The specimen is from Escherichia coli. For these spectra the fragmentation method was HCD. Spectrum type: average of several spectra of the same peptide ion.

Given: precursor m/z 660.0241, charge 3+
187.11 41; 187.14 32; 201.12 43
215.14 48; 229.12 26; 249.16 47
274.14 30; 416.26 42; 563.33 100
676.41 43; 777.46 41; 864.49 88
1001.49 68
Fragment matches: y3 +LQR = 416.26; y4 +F = 563.33; y5 +L = 676.41; y6 +T = 777.46; y7 +S = 864.49; b10 = 1001.49; a2 = 249.16; internal TL-CO = 187.14; internal IS = 201.12; internal TL = 215.14
Top candidate: YILAHSMGGAISTLFLQR, 90%
Formula: C90H144N24O24S | Monoisotopic mass: 1977.0506 Da | Protein match: Lysophospholipase L2 (pldB, P07000) | Position in protein: 134-151 | Order taken from the database: Y1-A10, L16-R18